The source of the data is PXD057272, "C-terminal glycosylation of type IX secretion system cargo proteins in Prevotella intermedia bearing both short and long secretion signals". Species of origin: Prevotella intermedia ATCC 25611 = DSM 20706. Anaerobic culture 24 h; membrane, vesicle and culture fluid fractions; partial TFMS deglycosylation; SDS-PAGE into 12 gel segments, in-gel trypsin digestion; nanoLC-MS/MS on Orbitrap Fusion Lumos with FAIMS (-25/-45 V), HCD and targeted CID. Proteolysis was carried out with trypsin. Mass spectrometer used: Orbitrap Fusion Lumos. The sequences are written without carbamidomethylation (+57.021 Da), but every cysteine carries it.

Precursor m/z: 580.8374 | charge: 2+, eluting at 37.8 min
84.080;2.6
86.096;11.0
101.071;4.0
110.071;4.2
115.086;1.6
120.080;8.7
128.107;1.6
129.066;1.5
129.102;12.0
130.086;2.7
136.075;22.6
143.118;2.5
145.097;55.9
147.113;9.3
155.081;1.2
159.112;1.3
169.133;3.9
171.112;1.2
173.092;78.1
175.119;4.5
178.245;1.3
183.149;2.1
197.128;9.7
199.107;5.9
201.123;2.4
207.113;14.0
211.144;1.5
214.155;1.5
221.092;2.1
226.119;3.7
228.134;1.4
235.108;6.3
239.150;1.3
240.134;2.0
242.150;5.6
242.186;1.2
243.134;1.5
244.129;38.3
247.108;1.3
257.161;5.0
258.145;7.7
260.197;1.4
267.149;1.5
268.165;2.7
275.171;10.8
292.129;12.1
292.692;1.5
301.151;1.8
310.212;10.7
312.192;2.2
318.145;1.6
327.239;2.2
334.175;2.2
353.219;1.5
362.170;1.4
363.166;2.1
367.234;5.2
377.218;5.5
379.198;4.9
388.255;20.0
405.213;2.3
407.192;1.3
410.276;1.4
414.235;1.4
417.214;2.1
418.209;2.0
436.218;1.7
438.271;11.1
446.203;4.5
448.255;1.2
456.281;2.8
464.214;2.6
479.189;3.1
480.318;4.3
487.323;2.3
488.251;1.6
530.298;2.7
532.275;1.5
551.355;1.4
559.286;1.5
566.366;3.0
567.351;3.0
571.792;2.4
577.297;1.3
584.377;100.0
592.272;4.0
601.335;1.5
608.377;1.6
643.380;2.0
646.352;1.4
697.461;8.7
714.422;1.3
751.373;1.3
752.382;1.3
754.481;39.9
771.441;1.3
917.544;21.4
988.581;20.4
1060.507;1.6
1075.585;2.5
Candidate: TAAYGIPVLQK
P(correct): 0.99
PTMs: none | Chemical formula: C54H89N13O15 | Calculated monoisotopic mass: 1159.6601 Da | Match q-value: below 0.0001 | Observed mass: 1159.660 Da
Peak annotations:
84.080  Imm-K-NH3
86.096  Imm-L/I
101.071  Imm-Q
129.102  y1-H2O
130.086  y1-NH3
136.075  Imm-Y
143.118  int GI-CO
145.097  a2
147.113  y1
155.081  b2-H2O
169.133  int PV-CO
171.112  int GI
173.092  b2
183.149  int IP-CO
197.128  int PV
207.113  int AY-CO
211.144  int IP
214.155  int LQ-CO
221.092  int YG
226.119  b3-H2O
235.108  int AY
242.150  int LQ
244.129  b3
257.161  y2-H2O
258.145  y2-NH3
268.165  int GIP
275.171  y2
292.129  int AYG
292.692  y5++
310.212  int IPV
334.175  int YGI
363.166  int AAYG
367.234  int GIPV
379.198  a4
388.255  y3
405.213  int AYGI
407.192  b4
436.218  a5
438.271  int PVLQ
446.203  b5-H2O
464.214  b5
487.323  y4
559.286  b6-H2O
567.351  y5-NH3
577.297  b6
584.377  y5
697.461  y6
754.481  y7
917.544  y8
988.581  y9